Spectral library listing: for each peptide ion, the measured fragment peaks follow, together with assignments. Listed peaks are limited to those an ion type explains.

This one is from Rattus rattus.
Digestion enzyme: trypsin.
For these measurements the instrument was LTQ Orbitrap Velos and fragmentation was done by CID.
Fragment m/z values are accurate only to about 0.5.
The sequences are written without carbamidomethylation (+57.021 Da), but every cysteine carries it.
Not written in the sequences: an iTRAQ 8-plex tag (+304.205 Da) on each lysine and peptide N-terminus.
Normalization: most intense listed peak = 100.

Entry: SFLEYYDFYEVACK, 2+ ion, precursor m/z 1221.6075
392.27 | 10 b1
451.34 | 18 y1
511.36 | 6 a2
521.30 | 17 b2-H2O
539.41 | 18 b2
611.42 | 23 y2
612.45 | 6 y2 iso1
624.42 | 11 a3
652.45 | 30 b3
682.46 | 30 y3
683.46 | 8 y3 iso1
753.49 | 6 a4
781.53 | 100 y4
782.55 | 28 y4 iso1
892.56 | 9 y5-H2O
910.60 | 19 y5
911.55 | 6 y5 iso1
916.51 | 19 a5
944.60 | 64 b5
945.67 | 24 b5 iso1
1073.64 | 31 y6
1074.75 | 9 y6 iso1
1079.62 | 7 a6
1107.61 | 27 b6
1108.60 | 15 b6 iso1
1335.66 | 30 y8
1336.65 | 19 y8 iso1
1369.62 | 40 b8
1370.66 | 27 b8 iso1
1498.69 | 43 y9
1499.75 | 29 y9 iso1
1532.73 | 20 b9
1533.78 | 20 b9 iso1
1661.71 | 76 y10 or b10
1760.88 | 43 b11
1761.95 | 37 b11 iso1
1772.95 | 6 y11-H2O
1790.86 | 20 y11
1791.94 | 13 y11 iso1
1831.79 | 19 b12
1832.85 | 21 b12 iso1
Probability: 99%